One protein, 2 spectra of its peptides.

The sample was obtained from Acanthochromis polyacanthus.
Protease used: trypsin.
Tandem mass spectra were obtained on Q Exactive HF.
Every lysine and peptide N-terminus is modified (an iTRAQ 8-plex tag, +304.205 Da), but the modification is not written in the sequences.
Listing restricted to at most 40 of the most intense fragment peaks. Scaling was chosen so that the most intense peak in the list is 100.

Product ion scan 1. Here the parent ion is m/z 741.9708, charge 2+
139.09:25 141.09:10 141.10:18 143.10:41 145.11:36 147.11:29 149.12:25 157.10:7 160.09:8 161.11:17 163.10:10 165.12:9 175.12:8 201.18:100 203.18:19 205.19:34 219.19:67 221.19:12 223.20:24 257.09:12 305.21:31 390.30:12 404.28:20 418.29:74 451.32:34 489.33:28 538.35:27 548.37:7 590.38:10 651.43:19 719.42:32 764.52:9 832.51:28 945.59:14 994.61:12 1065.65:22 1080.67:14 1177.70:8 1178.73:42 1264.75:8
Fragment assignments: y1+ +K at 451.32; y2+ +S at 538.35; y3+ +I at 651.43; y4+ +I at 764.52; y6+ +TE at 994.61; y7+ +A at 1065.65; b1+ +L at 418.29; b2+ +A at 489.33; b3+ +T at 590.38; b4+ +E at 719.42; b5+ +I at 832.51; b6+ +I at 945.59; a1+ at 390.30; cleaved tag at 305.21
Match: LATEIISK, very strong

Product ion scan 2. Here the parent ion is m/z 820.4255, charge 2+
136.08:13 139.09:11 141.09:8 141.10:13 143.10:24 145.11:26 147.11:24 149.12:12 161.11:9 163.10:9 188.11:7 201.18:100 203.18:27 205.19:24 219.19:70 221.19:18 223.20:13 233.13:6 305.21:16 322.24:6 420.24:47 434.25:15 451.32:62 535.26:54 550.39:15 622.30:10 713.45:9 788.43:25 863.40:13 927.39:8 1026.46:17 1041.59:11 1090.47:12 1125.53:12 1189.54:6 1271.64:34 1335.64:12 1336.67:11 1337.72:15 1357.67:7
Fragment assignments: y1+ +K at 451.32; y2+ +V at 550.39; y3+ +Y at 713.45; b1+ +D at 420.24; b2+ +D at 535.26; b3+ +S at 622.30; b6+ +M(ox)SA at 927.39; b7+ +Y at 1090.47; b8+ +V at 1189.54; y7-CH4SO+ at 1041.59; b6-CH4SO+ at 863.40; b7-CH4SO+ at 1026.46; b8-CH4SO+ at 1125.53; precursor-CH4SO++ at 788.43; imm Y at 136.08; cleaved tag at 305.21
Match: DDSM(ox)SAYVK, very strong

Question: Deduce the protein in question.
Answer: Acyl-CoA binding domain containing 7 (A0A3Q1FUJ5).

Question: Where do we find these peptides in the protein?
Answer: DDSMSAYVK (69-77), LATEIISK (78-85).

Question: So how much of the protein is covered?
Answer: 19% of the protein: 17 of 88 residues.